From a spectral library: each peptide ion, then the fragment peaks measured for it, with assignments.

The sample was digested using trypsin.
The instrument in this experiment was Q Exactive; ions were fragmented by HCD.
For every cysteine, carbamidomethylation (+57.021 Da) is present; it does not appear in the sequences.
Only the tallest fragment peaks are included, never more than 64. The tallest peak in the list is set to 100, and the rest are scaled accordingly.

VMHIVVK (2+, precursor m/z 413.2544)
101.071 (6)
104.053 (24) "imm M"
110.072 (53) "imm H"
114.092 (6)
119.049 (7)
120.081 (21)
129.103 (69) "y1-H2O"
130.087 (45) "y1-NH3"
136.076 (98)
141.103 (8)
147.113 (60) "y1"
155.118 (56)
158.102 (14)
159.113 (62)
173.129 (15)
175.119 (35)
183.112 (8)
187.108 (7)
200.139 (11)
203.121 (100) "a2"
213.159 (6) "int(IV)"
223.156 (17) "int(HI-CO)"
230.151 (8)
231.116 (12) "b2"
237.123 (8)
246.182 (18) "y2"
251.103 (24)
251.150 (26) "int(HI)"
269.106 (13) "int(MH)"
278.115 (7)
288.202 (10)
294.148 (7)
298.201 (56) "y5^2+"
299.139 (14)
312.181 (8)
332.208 (13)
345.251 (22) "y3"
350.219 (26) "int(HIV)"
363.721 (33) "y6^2+"
368.175 (31) "b3"
382.190 (15) "int(MHI)"
399.209 (14)
405.271 (6)
425.263 (10)
449.287 (19) "int(HIVV)"
453.265 (7) "a4"
458.333 (20) "y4"
461.284 (8)
481.261 (30) "b4"
493.281 (14)
542.346 (8)
546.289 (16)
552.331 (6) "a5"
555.300 (21)
563.298 (8)
580.330 (24) "b5"
595.381 (96)
643.325 (7)
666.337 (6)
683.359 (10)
694.439 (13)
726.436 (23) "y6"
727.452 (13)
756.410 (5)
Confidence: 99%

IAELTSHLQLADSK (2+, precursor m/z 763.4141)
110.072 (28) "imm H"
120.081 (23)
129.103 (30) "y1-H2O"
130.087 (16) "y1-NH3"
136.076 (31)
147.113 (39) "y1"
157.134 (30) "a2"
175.120 (18)
185.129 (67) "b2"
201.123 (13)
215.140 (9) "int(LT)"
234.145 (100) "y2"
239.114 (7)
243.134 (8) "int(EL)"
314.172 (76) "b3"
349.173 (26) "y3"
397.212 (7)
399.261 (9)
420.211 (25) "y4"
466.247 (15)
475.252 (7)
533.298 (19) "y5"
535.304 (19)
537.295 (19)
550.296 (7) "y10^2+"
604.795 (8)
606.836 (21) "y11^2+"
646.317 (27)
650.326 (7)
652.326 (17)
655.319 (9)
661.355 (19) "y6"
671.356 (36) "y12^2+"
676.378 (8)
706.875 (38) "y13^2+"
717.395 (9)
724.399 (7) "a7"
727.388 (16)
735.408 (29)
745.401 (99)
746.381 (20)
752.387 (10) "b7"
754.409 (8) "prec-H2O^2+"
754.905 (9) "prec-NH3^2+"
765.397 (38)
774.439 (24) "y7"
836.395 (7)
865.485 (14) "b8"
866.453 (7)
878.488 (7)
911.493 (31) "y8"
951.425 (8)
979.530 (24)
993.539 (27) "b9"
998.527 (41) "y9"
1048.480 (24)
1081.558 (7) "y10-H2O"
1099.580 (67) "y10"
1106.630 (17) "b10"
1135.513 (7)
1177.653 (17) "b11"
1212.656 (21) "y11"
1292.681 (38) "b12"
1341.705 (23) "y12"
Confidence: 99%

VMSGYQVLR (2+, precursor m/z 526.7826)
101.072 (9) "imm Q"
104.053 (12) "imm M"
110.072 (36)
119.082 (76)
120.081 (36)
129.103 (18)
130.087 (7)
133.044 (6)
136.076 (16) "imm Y"
145.098 (14)
147.113 (14)
150.060 (5)
155.094 (6)
155.118 (46)
157.134 (13)
159.093 (6)
165.103 (6)
174.056 (4)
175.119 (14) "y1"
183.150 (59)
185.129 (7)
191.119 (6)
199.181 (17)
201.125 (6)
203.122 (54) "a2"
210.023 (5)
211.144 (59)
227.049 (16)
227.175 (7)
231.116 (10) "b2"
233.166 (5)
234.091 (13)
234.146 (5)
237.124 (8)
253.130 (6)
261.158 (5)
262.086 (24)
273.134 (8)
297.121 (6)
301.129 (7)
324.229 (24)
368.194 (11)
397.206 (6)
441.179 (6)
472.225 (4)
484.216 (4)
503.300 (6)
515.333 (10) "y4"
534.268 (11)
597.305 (4)
605.308 (5)
647.283 (5)
652.365 (10)
678.400 (7) "y5"
706.361 (5)
723.409 (5)
735.420 (15) "y6"
745.409 (5)
767.430 (4)
793.381 (10)
822.448 (100) "y7"
880.414 (32)
953.493 (13) "y8"
993.500 (25)
Confidence: 99%

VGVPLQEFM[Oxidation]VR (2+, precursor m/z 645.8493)
101.072 (10) "imm Q"
110.072 (12)
120.081 (13) "imm F"
129.102 (10) "a2"
136.076 (31)
143.118 (5)
144.081 (4)
147.113 (9)
156.077 (6)
157.097 (22) "b2"
159.092 (7)
169.098 (5)
169.134 (13) "int(VP-CO)"
171.113 (4)
175.120 (14) "y1"
183.150 (75) "int(PL-CO)"
185.165 (30)
186.124 (3)
193.097 (3)
197.129 (9) "int(VP)"
199.181 (5)
211.145 (50) "int(PL)"
213.160 (12)
231.113 (4)
242.151 (5) "int(LQ)"
254.150 (4) "int(GVP)"
256.165 (9) "b3"
274.188 (4) "y2"
339.203 (19) "int(PLQ)"
351.203 (3)
390.214 (10)
402.215 (6)
404.194 (9) "y3-NH3"
413.202 (5) "y6^2+"
421.223 (4) "y3"
422.242 (9)
468.248 (7) "int(PLQE)"
469.743 (4) "y7^2+"
486.270 (21) "y8-CH4SO^2+"
504.297 (5) "y4-CH4SO"
509.759 (8) "y8-NH3^2+"
518.269 (100) "y8^2+"
525.738 (9)
567.804 (4) "y9^2+"
568.290 (21) "y4"
626.231 (5)
633.338 (12) "y5-CH4SO"
697.335 (34) "y5"
721.387 (4)
741.266 (5)
760.418 (5)
761.397 (32) "y6-CH4SO"
808.371 (9) "y6-NH3"
825.394 (82) "y6"
854.347 (11)
874.481 (16) "y7-CH4SO"
895.400 (4)
938.479 (33) "y7"
971.532 (59) "y8-CH4SO"
975.508 (3)
1035.531 (67) "y8"
1050.468 (17)
1088.587 (7)
1251.647 (3)
Confidence: 99%

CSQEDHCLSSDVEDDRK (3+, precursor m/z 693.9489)
101.071 (14) "imm Q"
106.051 (30)
110.072 (15) "imm H"
129.103 (16) "y1-H2O"
133.043 (43) "a1"
157.061 (24)
175.119 (17)
186.124 (89)
214.119 (57)
216.098 (20)
220.075 (31) "a2"
243.134 (33)
244.093 (18)
248.070 (69) "b2"
266.081 (39)
276.167 (52)
290.207 (41)
303.214 (21) "y2"
314.136 (19)
328.162 (17)
342.204 (18)
353.112 (56)
381.195 (17) "y6^2+"
418.241 (21) "y3"
427.231 (14)
445.151 (15)
452.182 (18)
459.149 (25) "b7^2+"
463.221 (13)
478.252 (16)
482.225 (15) "y8^2+"
501.694 (15)
533.265 (39) "y4"
571.770 (36)
582.786 (22)
607.284 (15)
629.325 (25)
632.328 (33)
640.300 (82)
654.238 (15)
660.239 (18) "b11^2+"
662.310 (69) "y5"
675.318 (19)
676.306 (23)
684.306 (17)
684.809 (20)
688.280 (18) "prec-NH3^3+"
730.825 (14) "y12^2+"
731.400 (14)
732.378 (33)
761.378 (30) "y6"
829.400 (74)
845.438 (100)
876.407 (17) "y7"
908.383 (28) "y15-NH3^2+"
916.895 (16) "y15^2+"
954.490 (16)
960.410 (20) "y16^2+"
963.430 (37) "y8"
1004.438 (26)
1050.473 (36) "y9"
1058.547 (65)
1096.418 (16)
1319.464 (13) "b11"
Confidence: 99%